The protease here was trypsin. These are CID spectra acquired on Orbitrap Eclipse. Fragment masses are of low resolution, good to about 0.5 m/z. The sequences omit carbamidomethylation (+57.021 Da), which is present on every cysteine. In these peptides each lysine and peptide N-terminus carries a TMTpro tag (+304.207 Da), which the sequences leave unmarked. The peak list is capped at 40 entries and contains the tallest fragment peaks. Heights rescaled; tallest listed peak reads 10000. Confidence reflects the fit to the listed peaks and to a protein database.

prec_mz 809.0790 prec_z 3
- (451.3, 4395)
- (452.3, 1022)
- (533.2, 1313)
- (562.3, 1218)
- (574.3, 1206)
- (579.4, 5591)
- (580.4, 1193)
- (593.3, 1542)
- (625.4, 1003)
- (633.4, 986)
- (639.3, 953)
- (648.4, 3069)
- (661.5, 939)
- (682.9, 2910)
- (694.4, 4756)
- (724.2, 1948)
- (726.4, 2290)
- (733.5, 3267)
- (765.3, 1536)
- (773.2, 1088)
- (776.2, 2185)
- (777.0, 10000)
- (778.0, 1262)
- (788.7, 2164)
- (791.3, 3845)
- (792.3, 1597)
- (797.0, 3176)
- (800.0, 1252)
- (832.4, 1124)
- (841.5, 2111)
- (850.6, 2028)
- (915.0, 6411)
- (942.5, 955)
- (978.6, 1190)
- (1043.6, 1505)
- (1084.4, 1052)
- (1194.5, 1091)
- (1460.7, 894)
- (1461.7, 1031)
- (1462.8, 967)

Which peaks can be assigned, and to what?
y1 +K = 451.3, y2 +Q = 579.4, y3 +F = 726.4, y5 +ES = 942.5, y6 +T = 1043.6, y10(2+) = 724.2, b4 = 633.4, b7 +TED = 978.6, b8(2+) +S = 533.2, b9 +E = 1194.5, b10(2+) +T = 648.4, b14(2+) = 850.6, y2-NH3 = 562.3, b10-H2O(2+) = 639.3, b11-H2O(2+) = 682.9, b12-H2O(2+) = 733.5, b14-H2O(2+) = 841.5, b15-H2O(2+) = 915.0, y1 isotope = 452.3, y2 isotope = 580.4

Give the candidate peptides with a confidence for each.
GATVTEDSETSTESFQK - confident

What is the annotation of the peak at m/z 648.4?
At m/z 648.4: b10(2+), corresponding to the first 10 residues (GATVTEDSET), charge 2+.

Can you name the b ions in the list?
b4, b7, b8, b9, b10 and b14.

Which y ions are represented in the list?
y1, y2, y3, y5, y6 and y10.